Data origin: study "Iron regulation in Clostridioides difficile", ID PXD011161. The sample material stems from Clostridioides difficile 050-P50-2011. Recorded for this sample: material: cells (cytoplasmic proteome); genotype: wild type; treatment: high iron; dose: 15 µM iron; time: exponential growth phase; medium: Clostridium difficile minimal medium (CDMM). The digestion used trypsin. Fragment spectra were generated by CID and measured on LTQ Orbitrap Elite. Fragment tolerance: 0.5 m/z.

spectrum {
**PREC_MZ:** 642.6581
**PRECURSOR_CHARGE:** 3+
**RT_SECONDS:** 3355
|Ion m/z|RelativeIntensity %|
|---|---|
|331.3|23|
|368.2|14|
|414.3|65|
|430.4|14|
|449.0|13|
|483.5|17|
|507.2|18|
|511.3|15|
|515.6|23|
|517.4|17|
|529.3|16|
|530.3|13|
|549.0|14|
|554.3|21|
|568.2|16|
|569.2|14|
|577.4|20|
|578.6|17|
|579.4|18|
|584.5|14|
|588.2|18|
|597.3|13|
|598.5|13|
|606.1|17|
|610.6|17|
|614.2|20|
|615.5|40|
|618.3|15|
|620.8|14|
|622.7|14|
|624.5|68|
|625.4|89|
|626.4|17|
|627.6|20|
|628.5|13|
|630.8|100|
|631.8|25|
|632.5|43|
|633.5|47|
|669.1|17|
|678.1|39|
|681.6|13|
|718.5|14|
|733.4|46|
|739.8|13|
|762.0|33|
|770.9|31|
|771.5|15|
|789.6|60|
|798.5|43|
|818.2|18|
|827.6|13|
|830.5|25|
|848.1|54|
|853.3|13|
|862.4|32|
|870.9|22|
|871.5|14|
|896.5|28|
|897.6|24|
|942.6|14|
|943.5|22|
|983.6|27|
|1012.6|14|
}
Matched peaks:
331.3 → y3 +VGR
430.4 → y4 +V
517.4 → y5 +S
632.5 → y6 +D
733.4 → y7 +T
896.5 → y8 +Y
449.0 → y8++
983.6 → y9 +S
549.0 → y10++ +L
577.4 → y11++ +G
606.1 → y12++ +G
678.1 → y14++ +GS
770.9 → y16++ +SV
827.6 → y17++ +I
830.5 → b10
943.5 → b11 +L
798.5 → b17++
848.1 → b18++ +V
1012.6 → b12-H2O
789.6 → b17-H2O++
Interpretation: NASISVGSGGLSYTDSVVGR
Chance of being right: 0.99
Could also be: none
Modified residues: none
Precursor error: +1.8 ppm
Share of listed intensity explained: 34%
Backbone bonds with an ion: 14 of 19
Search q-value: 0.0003
Neutral mass: 1924.952 Da